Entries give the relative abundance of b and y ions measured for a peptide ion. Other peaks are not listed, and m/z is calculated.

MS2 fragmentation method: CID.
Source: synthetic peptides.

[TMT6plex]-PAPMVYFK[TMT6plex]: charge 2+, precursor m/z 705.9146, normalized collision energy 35
[
327.223: 2 = b1,
376.276: 26 = y1,
398.260: 52 = b2,
458.762: 2 = y5++,
495.313: 1 = b3,
523.344: 17 = y2,
542.807: 2 = y7++,
626.353: 18 = b4,
686.407: 38 = y3,
725.422: 14 = b5,
785.476: 13 = y4,
888.485: 20 = b6,
916.516: 6 = y5,
1013.569: 100 = y6,
1035.553: 10 = b7,
1084.606: 11 = y7
]

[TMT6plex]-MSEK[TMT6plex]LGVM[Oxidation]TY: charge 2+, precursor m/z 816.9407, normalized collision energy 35
[
361.211: 12 = b1,
430.164: 4 = y3,
448.243: 11 = b2,
524.317: 35 = b5++,
552.828: 46 = b6++,
577.285: 29 = b3,
586.254: 1 = y5,
593.323: 3 = y8++,
602.362: 100 = b7++,
636.839: 14 = y9++,
675.880: 91 = b8++,
699.338: 5 = y6,
726.404: 80 = b9++,
934.543: 21 = b4,
1047.627: 20 = b5,
1056.596: 19 = y7,
1104.649: 13 = b6,
1185.639: 4 = y8,
1203.717: 21 = b7,
1272.671: 17 = y9
]

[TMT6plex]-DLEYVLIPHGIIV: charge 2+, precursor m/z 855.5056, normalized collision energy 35
[
345.197: 1 = b1,
431.281: 2 = y8++,
538.335: 3 = y5,
587.324: 4 = b3,
635.388: 37 = y6,
655.371: 11 = b9++,
683.882: 40 = b10++,
740.424: 78 = b11++,
748.472: 4 = y7,
750.387: 12 = b4,
796.966: 73 = b12++,
962.540: 41 = b6,
1075.624: 100 = b7,
1123.687: 1 = y10,
1309.735: 1 = b9
]

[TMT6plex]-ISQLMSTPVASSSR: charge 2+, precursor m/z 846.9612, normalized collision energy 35
[
343.254: 32 = b1,
349.183: 4 = y3,
402.714: 5 = y8++,
430.286: 25 = b2,
436.215: 9 = y4,
446.230: 2 = y9++,
507.252: 11 = y5,
558.345: 54 = b3,
568.292: 2 = y11++,
606.321: 5 = y6,
671.429: 58 = b4,
675.838: 18 = y13++,
703.373: 68 = y7,
802.469: 54 = b5,
804.421: 28 = y8,
889.501: 30 = b6,
891.453: 61 = y9,
990.549: 49 = b7,
1022.494: 70 = y10,
1087.602: 7 = b8,
1135.578: 49 = y11,
1186.670: 12 = b9,
1257.707: 14 = b10,
1263.636: 19 = y12,
1344.740: 7 = b11,
1350.668: 100 = y13,
1431.771: 2 = b12,
1518.803: 23 = b13
]

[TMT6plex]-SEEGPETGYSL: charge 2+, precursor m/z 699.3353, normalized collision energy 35
[
219.134: 24 = y2,
382.197: 6 = y3,
439.219: 8 = y4,
446.245: 6 = b2,
540.266: 39 = y5,
575.287: 14 = b3,
632.309: 10 = b4,
669.309: 31 = y6,
766.362: 8 = y7,
823.383: 8 = y8,
858.404: 47 = b6,
952.426: 12 = y9,
959.452: 33 = b7,
1016.473: 51 = b8,
1179.537: 100 = b9
]

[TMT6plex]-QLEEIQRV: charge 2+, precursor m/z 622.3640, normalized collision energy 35
[
358.229: 31 = b1,
471.313: 19 = b2,
515.330: 56 = y4,
563.825: 44 = b7++,
600.355: 56 = b3,
644.373: 31 = y5,
729.398: 100 = b4,
773.415: 19 = y6,
842.482: 44 = b5,
886.499: 38 = y7,
970.541: 25 = b6
]

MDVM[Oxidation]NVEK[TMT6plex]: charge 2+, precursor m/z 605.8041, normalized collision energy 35
[
247.075: 4 = b2,
346.143: 4 = b3,
359.718: 2 = y4++,
376.276: 31 = y1,
433.236: 10 = y5++,
482.770: 15 = y6++,
493.179: 10 = b4,
505.318: 100 = y2,
540.284: 1 = y7++,
706.290: 31 = b6,
718.430: 22 = y4,
835.332: 7 = b7,
865.465: 9 = y5
]

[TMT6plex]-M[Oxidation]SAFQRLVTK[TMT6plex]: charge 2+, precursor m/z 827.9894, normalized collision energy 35
[
376.276: 100 = y1,
377.206: 32 = b1,
423.292: 2 = y5++,
464.238: 11 = b2,
477.323: 81 = y2,
483.755: 4 = b6++,
487.321: 11 = y6++,
535.275: 9 = b3,
560.856: 9 = y7++,
576.392: 23 = y3,
589.831: 15 = b8++,
596.374: 49 = y8++,
640.355: 62 = b9++,
682.343: 51 = b4,
689.476: 45 = y4,
810.402: 83 = b5,
845.577: 21 = y5,
966.503: 19 = b6,
973.636: 15 = y6,
1079.587: 6 = b7,
1120.704: 21 = y7,
1178.655: 66 = b8,
1191.741: 17 = y8,
1278.773: 53 = y9,
1279.703: 77 = b9
]